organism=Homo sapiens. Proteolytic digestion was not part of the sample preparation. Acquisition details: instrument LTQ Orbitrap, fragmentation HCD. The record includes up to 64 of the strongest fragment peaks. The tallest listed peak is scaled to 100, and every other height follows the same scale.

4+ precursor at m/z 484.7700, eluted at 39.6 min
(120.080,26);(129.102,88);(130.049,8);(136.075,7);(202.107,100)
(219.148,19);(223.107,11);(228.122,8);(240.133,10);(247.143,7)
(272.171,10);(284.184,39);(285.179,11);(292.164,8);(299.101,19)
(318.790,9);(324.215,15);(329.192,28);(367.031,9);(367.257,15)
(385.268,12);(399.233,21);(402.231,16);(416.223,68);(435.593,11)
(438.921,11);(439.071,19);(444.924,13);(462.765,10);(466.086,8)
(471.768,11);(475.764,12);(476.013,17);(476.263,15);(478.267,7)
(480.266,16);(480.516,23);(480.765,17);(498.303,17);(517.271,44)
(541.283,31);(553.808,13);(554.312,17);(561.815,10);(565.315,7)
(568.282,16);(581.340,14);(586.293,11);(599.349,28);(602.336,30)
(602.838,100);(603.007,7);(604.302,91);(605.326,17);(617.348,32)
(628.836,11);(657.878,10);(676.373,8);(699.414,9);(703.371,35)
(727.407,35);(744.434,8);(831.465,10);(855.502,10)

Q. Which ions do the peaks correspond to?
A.
272.171: y2+ +PR
329.192: y3+ +G
416.223: y4+ +S
517.271: y5+ +T
604.302: y6+ +S
703.371: y7+ +V
831.465: y8+ +K
541.283: y10++ +SY
605.326: y11++ +K
565.315: y15+++
603.007: y16+++ +I
130.049: b1+ +[Acetyl]-S
399.233: b3+ +IR
498.303: b4+ +V
599.349: b5+ +T
727.407: b6+ +Q
855.502: b7+ +K
471.768: b8++ +S
617.348: b10++ +YK
444.924: b11+++ +V
586.293: y6-H2O+
581.340: b5-H2O+
462.765: b8-H2O++
657.878: b11-H2O++
699.414: a6+
480.516: precursor-NH3++++
292.164: internal YK
478.267: internal SYKV
136.075: imm(Y)
480.765: precursor-NH3++++ M+1

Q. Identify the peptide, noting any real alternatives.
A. [Acetyl]-SIRVTQKSYKVSTSGPR, confident, 99%

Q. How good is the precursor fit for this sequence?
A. The mass error is -1.5 ppm, as the calculated m/z is 484.7707.